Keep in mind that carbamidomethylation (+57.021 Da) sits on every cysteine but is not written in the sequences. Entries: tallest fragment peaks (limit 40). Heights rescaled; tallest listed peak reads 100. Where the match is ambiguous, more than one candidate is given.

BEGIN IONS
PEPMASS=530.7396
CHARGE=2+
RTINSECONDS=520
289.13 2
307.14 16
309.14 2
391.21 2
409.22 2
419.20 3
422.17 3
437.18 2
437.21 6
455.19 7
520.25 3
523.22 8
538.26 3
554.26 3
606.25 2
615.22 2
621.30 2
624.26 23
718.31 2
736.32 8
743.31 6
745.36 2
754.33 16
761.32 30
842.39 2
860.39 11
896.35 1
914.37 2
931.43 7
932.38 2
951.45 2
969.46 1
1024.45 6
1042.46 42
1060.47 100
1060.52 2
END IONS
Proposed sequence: EAVHTTDCK
Assignment confidence: confident
Could also be: none in contention
Theoretical neutral mass: 1059.4655 Da; Share of listed intensity explained: 79%; Bond coverage: 8 of 8; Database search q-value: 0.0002; Species: Akkermansia muciniphila; Cleavage: one end was not made by the enzyme; Residues the ladder does not order: none
Fragment annotation:
m/z 307.14: y2+
m/z 422.17: y3+
m/z 523.22: y4+
m/z 624.26: y5+
m/z 761.32: y6+
m/z 860.39: y7+
m/z 931.43: y8+
m/z 437.21: b4+
m/z 538.26: b5+
m/z 754.33: b7+
m/z 914.37: b8+
m/z 289.13: y2-H2O+
m/z 606.25: y5-H2O+
m/z 743.31: y6-H2O+
m/z 842.39: y7-H2O+
m/z 419.20: b4-H2O+
m/z 520.25: b5-H2O+
m/z 621.30: b6-H2O+
m/z 736.32: b7-H2O+
m/z 896.35: b8-H2O+
m/z 409.22: a4+
m/z 1060.47: prec+
m/z 455.19: int HTTD

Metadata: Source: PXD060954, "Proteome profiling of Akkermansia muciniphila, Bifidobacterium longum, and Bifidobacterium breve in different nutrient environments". Organism of origin: Akkermansia muciniphila ATCC BAA-835. Experimental condition: strain: ATCC BAA-835; treatment: monoculture; medium: BHI base medium; material: cell pellet; time: 24 h. The protein sample was treated with trypsin for digestion. Instrument of acquisition: timsTOF Pro.